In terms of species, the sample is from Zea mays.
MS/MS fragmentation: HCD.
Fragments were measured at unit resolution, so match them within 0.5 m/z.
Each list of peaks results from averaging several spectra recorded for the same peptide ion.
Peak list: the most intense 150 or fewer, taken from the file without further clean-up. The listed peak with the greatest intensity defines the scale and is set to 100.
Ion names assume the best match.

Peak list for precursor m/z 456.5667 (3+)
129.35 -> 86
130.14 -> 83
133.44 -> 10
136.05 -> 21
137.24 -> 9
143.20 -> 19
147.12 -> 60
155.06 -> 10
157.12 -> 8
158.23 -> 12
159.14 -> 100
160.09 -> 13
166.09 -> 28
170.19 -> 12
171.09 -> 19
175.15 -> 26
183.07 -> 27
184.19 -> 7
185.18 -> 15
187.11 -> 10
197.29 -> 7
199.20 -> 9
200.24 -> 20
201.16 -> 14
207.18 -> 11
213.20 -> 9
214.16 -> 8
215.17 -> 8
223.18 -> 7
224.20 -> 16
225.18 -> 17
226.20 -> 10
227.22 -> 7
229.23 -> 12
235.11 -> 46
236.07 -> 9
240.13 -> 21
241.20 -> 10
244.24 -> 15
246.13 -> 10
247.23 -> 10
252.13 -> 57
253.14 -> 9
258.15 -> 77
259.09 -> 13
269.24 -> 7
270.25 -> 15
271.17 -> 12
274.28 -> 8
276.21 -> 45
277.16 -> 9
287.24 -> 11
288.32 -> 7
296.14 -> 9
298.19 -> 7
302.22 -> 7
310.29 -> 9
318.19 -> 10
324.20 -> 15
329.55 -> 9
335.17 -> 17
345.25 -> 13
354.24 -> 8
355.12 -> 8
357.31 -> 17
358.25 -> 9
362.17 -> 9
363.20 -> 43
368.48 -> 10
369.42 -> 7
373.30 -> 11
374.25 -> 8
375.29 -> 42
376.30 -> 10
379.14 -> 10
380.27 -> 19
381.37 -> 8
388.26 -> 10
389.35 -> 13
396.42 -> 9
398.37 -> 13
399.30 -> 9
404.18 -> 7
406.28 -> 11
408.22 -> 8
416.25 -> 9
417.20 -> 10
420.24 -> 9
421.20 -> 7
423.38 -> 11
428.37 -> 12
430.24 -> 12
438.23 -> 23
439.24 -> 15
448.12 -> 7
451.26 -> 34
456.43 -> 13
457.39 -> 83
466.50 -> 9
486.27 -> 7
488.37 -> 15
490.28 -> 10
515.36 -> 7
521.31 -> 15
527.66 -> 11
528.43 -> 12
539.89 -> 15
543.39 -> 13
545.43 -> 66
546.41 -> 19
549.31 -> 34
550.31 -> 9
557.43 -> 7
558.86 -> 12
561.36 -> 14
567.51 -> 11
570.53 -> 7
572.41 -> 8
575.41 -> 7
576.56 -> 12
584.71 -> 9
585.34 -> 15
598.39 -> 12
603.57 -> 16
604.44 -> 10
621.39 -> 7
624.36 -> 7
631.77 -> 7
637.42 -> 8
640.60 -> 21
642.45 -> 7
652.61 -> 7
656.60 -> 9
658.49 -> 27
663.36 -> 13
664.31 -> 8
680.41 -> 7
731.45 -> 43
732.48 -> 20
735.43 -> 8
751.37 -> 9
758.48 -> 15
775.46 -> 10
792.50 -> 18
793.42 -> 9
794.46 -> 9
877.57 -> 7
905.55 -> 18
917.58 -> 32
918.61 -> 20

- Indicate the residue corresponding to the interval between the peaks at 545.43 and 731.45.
  The spacing comes out at 186.02. That corresponds to tryptophan (W), residue mass 186.08.

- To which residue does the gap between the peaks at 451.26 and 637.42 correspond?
  Gap: 186.16 | Match: tryptophan (W) | Residue mass: 186.08

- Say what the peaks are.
  159.14 is immonium W, 545.43 is y5, 147.12 is y1, 276.21 is y2, 731.45 is y6, 375.29 is y3, 451.26 is b4, 917.58 is y7, 200.24 is b2, 732.48 is y6+i, 918.61 is y7+i, 546.41 is y5+i, 357.31 is y3-H2O or y6-H2O^2, 488.37 is y4, 376.30 is y3+i, 296.14 is b3-H2O, 637.42 is b5

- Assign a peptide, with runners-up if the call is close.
  AQNHWWGLVEK [almost certain]